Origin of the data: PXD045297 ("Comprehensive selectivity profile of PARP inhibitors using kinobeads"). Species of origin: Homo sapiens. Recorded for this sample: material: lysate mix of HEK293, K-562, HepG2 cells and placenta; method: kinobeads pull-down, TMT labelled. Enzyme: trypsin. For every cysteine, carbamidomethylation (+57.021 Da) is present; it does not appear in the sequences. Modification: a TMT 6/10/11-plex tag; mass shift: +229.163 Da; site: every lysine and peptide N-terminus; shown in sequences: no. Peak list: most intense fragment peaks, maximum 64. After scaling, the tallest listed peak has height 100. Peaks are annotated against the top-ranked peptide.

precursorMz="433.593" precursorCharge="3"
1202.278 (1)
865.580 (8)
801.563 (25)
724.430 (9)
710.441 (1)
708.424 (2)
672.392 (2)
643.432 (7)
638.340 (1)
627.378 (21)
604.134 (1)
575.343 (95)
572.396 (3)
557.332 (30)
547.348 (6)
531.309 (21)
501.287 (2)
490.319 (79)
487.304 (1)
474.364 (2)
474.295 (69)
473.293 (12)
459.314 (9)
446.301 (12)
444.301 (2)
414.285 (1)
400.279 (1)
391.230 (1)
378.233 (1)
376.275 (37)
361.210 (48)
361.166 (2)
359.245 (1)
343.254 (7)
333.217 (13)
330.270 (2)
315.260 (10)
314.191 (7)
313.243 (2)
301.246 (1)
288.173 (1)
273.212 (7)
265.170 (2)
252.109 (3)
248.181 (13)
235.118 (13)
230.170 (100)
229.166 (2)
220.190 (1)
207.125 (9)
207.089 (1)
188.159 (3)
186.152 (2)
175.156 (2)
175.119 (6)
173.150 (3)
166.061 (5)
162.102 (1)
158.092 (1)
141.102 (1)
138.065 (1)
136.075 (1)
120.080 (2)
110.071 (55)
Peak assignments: 376.275 -> y1 +K, 490.319 -> y2 +N, 627.378 -> y3 +H, 314.191 -> y3^2+, 724.430 -> y4 +P, 361.210 -> b1 +M, 474.295 -> b2 +I, 575.343 -> b3 +T, 672.392 -> b4 +P, 359.245 -> y1-NH3, 473.293 -> y2-NH3, 557.332 -> b3-H2O, 333.217 -> a1, 446.301 -> a2, 547.348 -> a3, 207.125 -> int. PH-CO, 235.118 -> int. PH, 252.109 -> int. HN, 110.071 -> H immonium, 230.170 -> whole tag
Rank 1: MITPHNK
Conf.: 99%
Not ruled out: nothing close
Calculated mass: 1297.7582 Da | Cleavages seen: 6 of 6 | Protein: Mitogen-activated protein kinase kinase kinase 5 (MAP3K5, Q99683) | Taxon: Homo sapiens | Observed mass: 1297.757 Da | Specificity: one end was not made by the enzyme | Residues whose order the peaks leave open: none